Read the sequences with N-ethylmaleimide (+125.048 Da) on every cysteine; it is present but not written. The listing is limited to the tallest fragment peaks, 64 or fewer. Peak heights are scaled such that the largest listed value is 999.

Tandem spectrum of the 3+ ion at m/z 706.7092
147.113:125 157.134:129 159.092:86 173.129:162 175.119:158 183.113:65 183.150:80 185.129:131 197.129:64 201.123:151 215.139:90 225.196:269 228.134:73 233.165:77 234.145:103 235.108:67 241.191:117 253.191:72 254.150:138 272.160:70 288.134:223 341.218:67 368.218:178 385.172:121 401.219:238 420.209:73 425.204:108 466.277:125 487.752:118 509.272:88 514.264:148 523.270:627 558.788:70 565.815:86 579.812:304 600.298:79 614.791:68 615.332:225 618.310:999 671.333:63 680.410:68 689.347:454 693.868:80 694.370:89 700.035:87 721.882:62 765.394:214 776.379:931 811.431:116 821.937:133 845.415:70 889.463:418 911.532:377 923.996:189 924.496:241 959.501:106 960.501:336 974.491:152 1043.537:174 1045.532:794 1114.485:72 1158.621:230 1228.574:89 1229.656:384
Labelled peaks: {"y1": 147.11, "y2": 234.15, "y4": 420.21, "y6": 618.31, "y7": 689.35, "y8": 776.38, "y9": 889.46, "y10": 960.50, "y18++": 959.50, "b2": 201.12, "b7": 811.43, "b8": 974.49, "b8++": 487.75, "b9": 1045.53, "b9++": 523.27, "b10": 1158.62, "b10++": 579.81, "b11": 1229.66, "b11++": 615.33, "y6-H2O": 600.30, "y7-H2O": 671.33, "b2-H2O": 183.11, "b9-H2O++": 514.26, "a2": 173.13, "internal AL-CO": 157.13, "internal AL": 185.13, "internal YA": 235.11, "internal ALS-H2O": 254.15, "internal ALS": 272.16, "internal PTGE": 385.17}
Match: SLEDRPIYALALSAPTGESK [very high, 99%]
Modifications: none | Molecular formula: C93H152N24O32 | Calculated mass: 2117.1004 Da | Matched intensity: 65% | Backbone bonds with an ion: 12 of 19 | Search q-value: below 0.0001 | Precursor neutral mass: 2117.106 Da | Order not shown by the fragments: S1-L2, E3-I7, P15-T16, G17-E18

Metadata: The sample was prepared from Drosophila melanogaster. Experimental condition: strain: S2R+; material: cells; genotype: control knockdown (lacZ dsRNA). Digested with trypsin. MS instrument: Q Exactive Plus | fragmentation: HCD.